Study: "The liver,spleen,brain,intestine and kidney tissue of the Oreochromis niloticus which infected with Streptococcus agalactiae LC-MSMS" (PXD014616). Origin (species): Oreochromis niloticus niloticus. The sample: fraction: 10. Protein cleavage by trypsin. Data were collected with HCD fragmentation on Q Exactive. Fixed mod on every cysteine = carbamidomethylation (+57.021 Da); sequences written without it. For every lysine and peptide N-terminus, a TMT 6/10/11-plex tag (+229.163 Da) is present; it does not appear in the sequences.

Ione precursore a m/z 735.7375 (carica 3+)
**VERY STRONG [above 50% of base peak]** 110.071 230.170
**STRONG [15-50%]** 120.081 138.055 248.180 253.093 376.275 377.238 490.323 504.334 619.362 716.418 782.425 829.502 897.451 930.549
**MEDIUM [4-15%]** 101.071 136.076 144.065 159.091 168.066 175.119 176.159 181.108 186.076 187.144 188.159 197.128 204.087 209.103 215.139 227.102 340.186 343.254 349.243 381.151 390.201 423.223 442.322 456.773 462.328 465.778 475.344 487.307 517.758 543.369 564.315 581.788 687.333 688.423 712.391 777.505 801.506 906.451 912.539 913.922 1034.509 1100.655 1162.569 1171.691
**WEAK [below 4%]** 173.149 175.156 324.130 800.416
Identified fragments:
y1 376.275
y2 504.334
y3 619.362
y4 782.425
y5 897.451
y6 1034.509
y6++ 517.758
y8 1162.569
y8++ 581.788
b1 377.238
b2 490.323
b4 716.418
b5 829.502
b6 930.549
b8 1100.655
b9 1171.691
b11++ 712.391
y2-NH3 487.307
b6-H2O 912.539
a1 349.243
a2 462.328
a4 688.423
a5 801.506
int AH-CO 181.108
int IT-CO 187.144
int IT-H2O 197.128
int AH 209.103
int IT 215.139
int PE 227.102
int HD 253.093
int AHD 324.130
int LPE 340.186
int GAHD 381.151
imm(Q) 101.071
imm(H) 110.071
imm(F) 120.081
imm(Y) 136.076
cleaved tag 230.170
ID: FLPEITIGAHDYDQK
Confidence: confident
Modified residues: only the fixed ones
Backbone bonds with an ion: 13 of 14
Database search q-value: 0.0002
Protein: NADH dehydrogenase [ubiquinone] 1 alpha subcomplex subunit 10, mitochondrial (NDUFA10, A0A669BYP2)
Location: 313-327
Species: Oreochromis niloticus
Measured neutral mass: 2204.191 Da
Residues whose order the peaks leave open: P3-E4